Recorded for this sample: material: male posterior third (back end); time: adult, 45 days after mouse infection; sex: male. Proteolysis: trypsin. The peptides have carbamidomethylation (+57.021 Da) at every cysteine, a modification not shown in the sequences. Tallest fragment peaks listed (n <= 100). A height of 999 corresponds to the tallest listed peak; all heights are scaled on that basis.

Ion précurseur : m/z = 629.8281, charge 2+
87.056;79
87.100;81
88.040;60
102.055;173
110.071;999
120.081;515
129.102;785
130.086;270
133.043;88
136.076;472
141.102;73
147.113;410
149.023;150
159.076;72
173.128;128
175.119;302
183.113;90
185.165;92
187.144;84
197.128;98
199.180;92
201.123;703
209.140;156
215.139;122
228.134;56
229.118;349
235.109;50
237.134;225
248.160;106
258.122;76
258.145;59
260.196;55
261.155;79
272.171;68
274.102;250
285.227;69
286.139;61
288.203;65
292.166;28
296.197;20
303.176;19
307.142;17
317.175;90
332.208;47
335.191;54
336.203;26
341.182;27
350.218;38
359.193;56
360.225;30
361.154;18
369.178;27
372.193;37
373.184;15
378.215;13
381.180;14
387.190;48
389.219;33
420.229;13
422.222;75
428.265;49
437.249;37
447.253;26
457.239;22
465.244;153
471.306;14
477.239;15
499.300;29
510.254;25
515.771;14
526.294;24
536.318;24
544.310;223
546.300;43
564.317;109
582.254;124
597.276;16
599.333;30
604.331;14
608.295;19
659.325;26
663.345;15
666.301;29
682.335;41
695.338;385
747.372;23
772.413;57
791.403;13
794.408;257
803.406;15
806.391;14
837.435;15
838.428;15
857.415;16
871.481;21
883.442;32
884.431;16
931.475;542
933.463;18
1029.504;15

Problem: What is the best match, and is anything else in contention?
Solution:
- DLVHVLCSSTK (99%)

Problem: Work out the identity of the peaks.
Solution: a1 (88.040), Imm-H (110.071), y1-H2O (129.102), y1-NH3 (130.086), Imm-C(cam) (133.043), y1 (147.113), a2 (201.123), internal-VH-CO (209.140), b2 (229.118), internal-VH (237.134), y2 (248.160), y3 (335.191), internal-VHV (336.203), internal-LVH (350.218), internal-LCS (361.154), y4 (422.222), a4 (437.249), b4 (465.244), y9^2 (515.771), a5 (536.318), b5-H2O (546.300), b5 (564.317), y5 (582.254), y6 (695.338), y7 (794.408), b7 (837.435), y8 (931.475)

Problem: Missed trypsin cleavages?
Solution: No.

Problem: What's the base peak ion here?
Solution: Peak at m/z 110.071, assigned Imm-H: the immonium ion of histidine.